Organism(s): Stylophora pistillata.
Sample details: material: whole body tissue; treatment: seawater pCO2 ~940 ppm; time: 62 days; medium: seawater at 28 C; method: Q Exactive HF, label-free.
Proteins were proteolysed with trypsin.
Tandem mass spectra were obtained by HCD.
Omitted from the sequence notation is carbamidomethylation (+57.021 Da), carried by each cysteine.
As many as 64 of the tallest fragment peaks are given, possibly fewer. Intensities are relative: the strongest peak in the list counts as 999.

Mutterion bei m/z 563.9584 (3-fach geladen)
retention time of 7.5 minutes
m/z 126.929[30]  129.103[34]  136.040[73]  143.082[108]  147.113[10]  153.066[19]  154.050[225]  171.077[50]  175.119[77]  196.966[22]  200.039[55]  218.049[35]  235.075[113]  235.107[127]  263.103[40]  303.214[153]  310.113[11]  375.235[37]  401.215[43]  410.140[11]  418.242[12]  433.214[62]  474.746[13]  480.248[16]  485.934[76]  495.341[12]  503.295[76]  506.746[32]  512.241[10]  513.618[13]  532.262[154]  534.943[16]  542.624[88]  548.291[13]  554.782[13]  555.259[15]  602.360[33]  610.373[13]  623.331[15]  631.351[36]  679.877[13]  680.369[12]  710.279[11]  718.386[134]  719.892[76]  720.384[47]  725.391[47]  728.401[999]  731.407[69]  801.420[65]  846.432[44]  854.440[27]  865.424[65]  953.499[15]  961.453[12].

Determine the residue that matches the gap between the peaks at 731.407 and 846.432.
With a residue mass of 115.027, aspartate (D) matches the gap of 115.025.

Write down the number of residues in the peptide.
14 residues long.

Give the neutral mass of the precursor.
From (m/z − 1.00728) × 3 we get 1688.853 Da.

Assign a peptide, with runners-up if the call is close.
- SM[Oxidation]PIRKDDEVQVTR (almost certain, 99%)

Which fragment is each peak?
ion	m/z
b2-CH4SO	171.077
y1	175.119
b2	235.075
y3	375.235
y12+++	485.934
internal-PIRK	495.341
y4	503.295
prec-CH4SO+++	542.624
y5	602.360
y10++	623.331
y11++	679.877
y12-NH3++	719.892
internal-PIRKDD	725.391
y12++	728.401
y6	731.407
y7	846.432
y8	961.453